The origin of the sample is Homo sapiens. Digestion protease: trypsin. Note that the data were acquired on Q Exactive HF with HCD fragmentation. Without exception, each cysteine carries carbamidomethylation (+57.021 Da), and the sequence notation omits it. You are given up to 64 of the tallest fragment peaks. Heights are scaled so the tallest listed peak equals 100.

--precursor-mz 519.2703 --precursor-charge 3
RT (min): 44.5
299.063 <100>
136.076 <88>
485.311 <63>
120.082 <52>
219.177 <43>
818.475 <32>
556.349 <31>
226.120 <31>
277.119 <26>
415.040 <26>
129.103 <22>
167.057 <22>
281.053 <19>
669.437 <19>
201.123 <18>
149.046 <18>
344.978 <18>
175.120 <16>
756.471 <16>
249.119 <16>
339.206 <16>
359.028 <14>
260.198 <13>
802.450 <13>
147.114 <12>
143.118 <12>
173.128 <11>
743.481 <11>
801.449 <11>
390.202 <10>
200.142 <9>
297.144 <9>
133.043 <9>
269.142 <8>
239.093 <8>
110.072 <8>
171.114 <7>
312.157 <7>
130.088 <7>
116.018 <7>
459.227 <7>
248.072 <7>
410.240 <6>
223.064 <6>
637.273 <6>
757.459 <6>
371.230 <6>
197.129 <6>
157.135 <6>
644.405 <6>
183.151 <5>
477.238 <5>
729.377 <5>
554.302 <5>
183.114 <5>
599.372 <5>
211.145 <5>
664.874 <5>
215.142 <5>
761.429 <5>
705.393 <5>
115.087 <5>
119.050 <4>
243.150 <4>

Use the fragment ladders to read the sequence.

The neutral mass is 1554.789 Da for the 3+ precursor at m/z 519.2703.

y series, C-terminal residue first, counted from water plus a proton (19.018):
y1 147.114: +128.096 = K
y2 260.198: +113.084 = L/I
y4 485.311: +225.113 = maybe P + Q; order not shown
y5 556.349: +71.038 = A
y6 669.437: +113.088 = L/I
y7 756.471: +87.034 = S
Subtract the last y ion from the whole peptide (MH+): 799.33 = an unread stretch

b ladder (N-terminus first), start = proton (1.007):
b2 277.119: +276.112 = maybe E + F; order not shown
b3 390.202: +113.083 = L/I
b4 477.238: +87.036 = S
b5 637.273: +160.035 = C(+57.02)

Across the two ladders, b 637.273 to the complement of y 756.471: 163.06 = Y

Result: (276.112 Da)LSCYSLA(225.113 Da)LK, incomplete where a mass is shown. Each L may be isoleucine.

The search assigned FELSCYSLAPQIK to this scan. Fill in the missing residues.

FE accounts for the 276.112 gap (calc. 276.111).
PQ accounts for the 225.113 gap (calc. 225.111).
Calculated mass 1554.775 Da; observed 1554.789 Da.

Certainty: very strong, 99%
Ion assignments: 136.076 is imm. Y, 485.311 is y4, 120.082 is imm. F, 556.349 is y5, 277.119 is b2, 129.103 is y1-H2O, 669.437 is y6, 756.471 is y7, 249.119 is a2, 339.206 is int PQI, 260.198 is y2, 147.114 is y1, 390.202 is b3, 133.043 is imm. C(cam), 130.088 is y1-NH3, 459.227 is b4-H2O, 410.240 is int LAPQ, 637.273 is b5, 371.230 is y3-NH3, 477.238 is b4